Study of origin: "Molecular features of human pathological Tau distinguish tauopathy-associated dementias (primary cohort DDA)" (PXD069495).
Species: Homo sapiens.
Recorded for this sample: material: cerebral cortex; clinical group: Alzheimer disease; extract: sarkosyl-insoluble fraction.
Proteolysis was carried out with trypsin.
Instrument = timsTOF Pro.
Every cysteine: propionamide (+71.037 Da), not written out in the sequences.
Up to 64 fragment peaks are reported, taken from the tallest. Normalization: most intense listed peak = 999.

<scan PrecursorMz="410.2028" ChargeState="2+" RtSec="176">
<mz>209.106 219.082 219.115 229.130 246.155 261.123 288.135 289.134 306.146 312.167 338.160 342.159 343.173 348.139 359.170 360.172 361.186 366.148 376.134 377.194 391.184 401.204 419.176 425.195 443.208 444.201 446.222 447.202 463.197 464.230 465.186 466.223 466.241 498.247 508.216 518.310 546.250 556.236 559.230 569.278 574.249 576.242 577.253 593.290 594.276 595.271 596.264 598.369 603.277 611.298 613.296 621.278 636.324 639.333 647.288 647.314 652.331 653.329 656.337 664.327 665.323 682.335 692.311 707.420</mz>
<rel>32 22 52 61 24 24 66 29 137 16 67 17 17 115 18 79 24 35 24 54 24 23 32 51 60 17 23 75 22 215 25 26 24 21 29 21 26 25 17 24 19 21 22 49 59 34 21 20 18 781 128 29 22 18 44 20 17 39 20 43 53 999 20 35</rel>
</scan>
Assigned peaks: y2+ +AR (246.155); y3+ +M (377.194); y4+ +S (464.230); y5+ +F (611.298); y6+ +A (682.335); b2+ +HA (209.106); b4+ +FS (443.208); b5+ +M (574.249); y2-NH3+ (229.130); y3-NH3+ (360.172); y4-H2O+ (446.222); y4-NH3+ (447.202); y5-H2O+ (593.290); y5-NH3+ (594.276); y6-H2O+ (664.327); b3-H2O+ (338.160); b4-H2O+ (425.195); b5-H2O+ (556.236); a5+ (546.250); SM internal (219.082); AF internal (219.115); AFS-H2O internal (288.135); AFS internal (306.146); FSM-H2O internal (348.139); FSM internal (366.148)
Leading candidate: HAFSMAR
Reliability: very strong, 99%
Mods: none; Chemical formula: C35H54N12O9S; Error: +6.5 ppm; Matched intensity: 75%; Cleavages seen: 5 of 6; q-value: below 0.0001; Protein's organism: Homo sapiens; Measured neutral mass: 818.391 Da; Order taken from the database: A6-R7